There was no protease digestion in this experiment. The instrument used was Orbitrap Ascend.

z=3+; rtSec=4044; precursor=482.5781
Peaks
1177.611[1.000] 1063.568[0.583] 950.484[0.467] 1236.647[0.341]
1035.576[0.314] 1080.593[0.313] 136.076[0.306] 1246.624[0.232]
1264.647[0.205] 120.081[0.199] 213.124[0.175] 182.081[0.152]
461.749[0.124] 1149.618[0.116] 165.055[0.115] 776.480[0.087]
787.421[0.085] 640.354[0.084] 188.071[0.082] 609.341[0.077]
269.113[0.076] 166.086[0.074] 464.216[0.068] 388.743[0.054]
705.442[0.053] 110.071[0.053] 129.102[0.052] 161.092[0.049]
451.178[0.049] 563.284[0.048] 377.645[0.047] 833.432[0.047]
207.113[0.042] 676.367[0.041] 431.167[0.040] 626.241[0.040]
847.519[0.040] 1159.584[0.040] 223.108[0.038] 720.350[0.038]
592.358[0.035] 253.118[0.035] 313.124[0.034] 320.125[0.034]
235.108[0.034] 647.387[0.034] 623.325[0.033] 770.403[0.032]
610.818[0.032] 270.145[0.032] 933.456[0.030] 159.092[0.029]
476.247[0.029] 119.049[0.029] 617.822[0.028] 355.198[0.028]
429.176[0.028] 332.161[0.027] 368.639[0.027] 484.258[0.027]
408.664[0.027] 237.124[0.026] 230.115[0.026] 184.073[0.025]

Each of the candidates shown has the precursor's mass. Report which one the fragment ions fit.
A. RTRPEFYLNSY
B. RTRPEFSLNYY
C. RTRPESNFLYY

Candidate A: RTRPEFYLNSY.

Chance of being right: 99%
Identified fragments: 120.08 = immonium F, 136.08 = immonium Y, 182.08 = y1, 269.11 = y2, 623.33 = b5-NH3, 640.35 = b5, 787.42 = b6, 933.46 = b7-NH3, 950.48 = b7, 1035.58 = a8, 1063.57 = b8, 1149.62 = a9, 1177.61 = b9, 1236.65 = a10, 1246.62 = b10-H2O, 1264.65 = b10